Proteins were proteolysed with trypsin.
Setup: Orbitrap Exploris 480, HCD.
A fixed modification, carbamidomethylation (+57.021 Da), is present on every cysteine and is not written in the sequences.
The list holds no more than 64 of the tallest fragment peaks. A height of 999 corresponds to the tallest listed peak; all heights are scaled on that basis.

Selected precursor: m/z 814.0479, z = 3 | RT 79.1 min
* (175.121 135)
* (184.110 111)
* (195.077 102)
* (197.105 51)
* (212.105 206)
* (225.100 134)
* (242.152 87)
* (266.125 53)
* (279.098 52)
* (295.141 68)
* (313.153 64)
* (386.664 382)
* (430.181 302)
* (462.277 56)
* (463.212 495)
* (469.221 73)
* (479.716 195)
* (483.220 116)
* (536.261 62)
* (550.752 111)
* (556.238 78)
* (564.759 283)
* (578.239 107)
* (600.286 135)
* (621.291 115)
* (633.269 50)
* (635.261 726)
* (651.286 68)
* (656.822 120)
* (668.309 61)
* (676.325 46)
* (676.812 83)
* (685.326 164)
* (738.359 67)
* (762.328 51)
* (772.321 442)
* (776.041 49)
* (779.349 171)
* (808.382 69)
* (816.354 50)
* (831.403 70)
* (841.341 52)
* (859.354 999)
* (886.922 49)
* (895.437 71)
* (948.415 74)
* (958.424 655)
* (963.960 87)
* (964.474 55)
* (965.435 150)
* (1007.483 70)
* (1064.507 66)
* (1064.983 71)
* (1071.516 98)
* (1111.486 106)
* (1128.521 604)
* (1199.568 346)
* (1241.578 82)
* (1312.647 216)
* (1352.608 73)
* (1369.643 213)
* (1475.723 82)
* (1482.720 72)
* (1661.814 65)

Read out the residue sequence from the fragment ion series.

A precursor at m/z 814.0479 with charge 3+ means a neutral mass of 2439.122 Da.

Beginning at water plus a proton (19.018), read the y ions from the C-terminus:
y1 175.121: +156.103 = R
y? 463.212: +288.091 = a gap that could be C(+57.02) + Q
y? 578.239: +115.027 = D
y? 635.261: +57.022 = G
y? 772.321: +137.060 = H
y? 859.354: +87.033 = S
y? 958.424: +99.070 = V
y? 1071.516: +113.092 = L/I
y? 1128.521: +57.005 = G
y? 1199.568: +71.047 = A
y? 1312.647: +113.079 = L/I
y? 1475.723: +163.076 = Y
y? 1661.814: +186.091 = W
What is left from the last y ion to MH+: 778.32 = a stretch that the mass alone does not identify

b ladder, read from the N-terminal end, beginning with a proton (1.007):
b2 212.105: +211.098 = a gap that could be N + P
b3 313.153: +101.048 = T
b? 651.286: +338.133 = a stretch that the mass alone does not identify
b? 779.349: +128.063 = Q
b? 965.435: +186.086 = W
b? 1241.578: +276.143 = a gap that could be L/I + Y
b? 1369.643: +128.065 = a gap that could be Q, or A + G
b? 1482.720: +113.077 = L/I

The steps fix (211.098 Da)T(338.133 Da)QWYLAGLVSHGD(288.091 Da)R, where a mass stands for residues that they leave open. Mass does not tell L from I, so L stands for either.

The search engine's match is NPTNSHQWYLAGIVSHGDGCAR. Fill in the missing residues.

211.098 = NP (calculated 211.096)
338.133 = NSH (calculated 338.134)
288.091 = GC[+57.0215]A (calculated 288.089)
Peptide mass: 2439.114 Da (calculated).

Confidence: 99%
Explained peaks: 175.121 = y1 +R, 463.212 = y4 +GCA, 578.239 = y5 +D, 635.261 = y6 +G, 772.321 = y7 +H, 386.664 = y7 2+, 859.354 = y8 +S, 430.181 = y8 2+, 958.424 = y9 +V, 479.716 = y9 2+, 1071.516 = y10 +I, 536.261 = y10 2+, 1128.521 = y11 +G, 564.759 = y11 2+, 1199.568 = y12 +A, 600.286 = y12 2+, 1312.647 = y13 +L, 656.822 = y13 2+, 1475.723 = y14 +Y, 738.359 = y14 2+, 1661.814 = y15 +W, 831.403 = y15 2+, 895.437 = y16 2+ +Q, 963.960 = y17 2+ +H, 1007.483 = y18 2+ +S, 1064.507 = y19 2+ +N, 776.041 = y21 3+ +PT, 212.105 = b2 +NP, 313.153 = b3 +T, 651.286 = b6 +NSH, 779.349 = b7 +Q, 965.435 = b8 +W, 483.220 = b8 2+, 1241.578 = b10 +YL, 621.291 = b10 2+, 1369.643 = b12 +AG, 685.326 = b12 2+, 1482.720 = b13 +I, 841.341 = y8-H2O, 1111.486 = y11-NH3, 886.922 = y16-NH3 2+, 195.077 = b2-NH3, 295.141 = b3-H2O, 633.269 = b6-H2O, 762.328 = b7-NH3, 948.415 = b8-NH3, 556.238 = b9-NH3 2+, 1352.608 = b12-NH3, 676.325 = b12-H2O 2+, 676.812 = b12-NH3 2+, 184.110 = a2, 808.382 = prec-NH3 3+, 197.105 = int. SH-CO, 225.100 = int. SH, 242.152 = int. LAG, 266.125 = int. HQ